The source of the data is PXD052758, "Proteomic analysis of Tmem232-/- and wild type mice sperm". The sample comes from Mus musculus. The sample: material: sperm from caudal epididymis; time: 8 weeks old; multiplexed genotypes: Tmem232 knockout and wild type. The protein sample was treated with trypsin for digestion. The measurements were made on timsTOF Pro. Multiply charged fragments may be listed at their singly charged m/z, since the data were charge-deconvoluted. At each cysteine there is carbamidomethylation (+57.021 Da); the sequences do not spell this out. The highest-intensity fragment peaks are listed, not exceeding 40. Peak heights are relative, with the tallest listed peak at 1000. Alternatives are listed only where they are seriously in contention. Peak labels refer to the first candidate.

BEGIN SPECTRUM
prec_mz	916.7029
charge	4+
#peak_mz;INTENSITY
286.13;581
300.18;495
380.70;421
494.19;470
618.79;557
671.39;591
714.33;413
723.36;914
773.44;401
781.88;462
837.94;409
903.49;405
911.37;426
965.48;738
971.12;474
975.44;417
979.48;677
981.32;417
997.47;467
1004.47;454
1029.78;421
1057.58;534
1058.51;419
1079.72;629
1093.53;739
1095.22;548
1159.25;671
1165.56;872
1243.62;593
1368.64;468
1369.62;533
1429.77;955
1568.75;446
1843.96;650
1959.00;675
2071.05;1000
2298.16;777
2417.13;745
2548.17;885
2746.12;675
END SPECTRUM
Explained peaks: y(5) (671.39) | y(9) (1057.58) | y(13) (1429.77) | y(32)^3+ (1159.25) | b(7) (723.36) | b(9) (965.48) | b(13) (1368.64) | b(11)-H2O (1165.56) | b(12)-H2O^2+ (618.79)
Proposed peptide: GMNALHVLEMSANPLENNGIEPGAFEGVTVFHIR
Match confidence: 60%
Close rivals: something unlisted (confidence 40%)
Observed mass: 3662.782 Da